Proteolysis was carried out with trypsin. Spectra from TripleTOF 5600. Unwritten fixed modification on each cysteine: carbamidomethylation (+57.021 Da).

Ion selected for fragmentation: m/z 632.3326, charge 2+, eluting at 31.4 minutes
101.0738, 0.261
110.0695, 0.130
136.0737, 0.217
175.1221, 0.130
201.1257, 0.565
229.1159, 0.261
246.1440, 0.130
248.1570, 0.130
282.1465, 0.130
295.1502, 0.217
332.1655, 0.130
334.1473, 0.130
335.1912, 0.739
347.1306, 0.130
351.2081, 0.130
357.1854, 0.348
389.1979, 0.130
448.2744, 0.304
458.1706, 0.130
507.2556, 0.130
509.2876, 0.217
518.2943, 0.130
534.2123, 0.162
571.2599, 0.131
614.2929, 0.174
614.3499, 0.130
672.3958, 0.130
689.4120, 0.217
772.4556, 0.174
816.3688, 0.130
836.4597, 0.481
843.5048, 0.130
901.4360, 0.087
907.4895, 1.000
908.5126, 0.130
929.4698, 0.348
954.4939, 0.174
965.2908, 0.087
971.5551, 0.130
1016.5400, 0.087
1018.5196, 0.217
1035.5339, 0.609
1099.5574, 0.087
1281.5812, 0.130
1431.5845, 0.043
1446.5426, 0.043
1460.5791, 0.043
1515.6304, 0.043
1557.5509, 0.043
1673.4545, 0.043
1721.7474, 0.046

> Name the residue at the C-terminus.
Lysine, i.e. K.

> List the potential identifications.
DLQAM[Oxidation]QLLSTK
Confidence: 99%
Alternative assignments: none in contention

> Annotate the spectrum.
201.1257 -> a2; 229.1159 -> b2; 248.1570 -> y2; 335.1912 -> y3; 448.2744 -> y4; 672.3958 -> y6-NH3; 689.4120 -> y6; 772.4556 -> y7-CH4SO; 836.4597 -> y7; 907.4895 -> y8; 929.4698 -> b8; 1018.5196 -> y9-NH3; 1035.5339 -> y9; 1099.5574 -> b10-H2O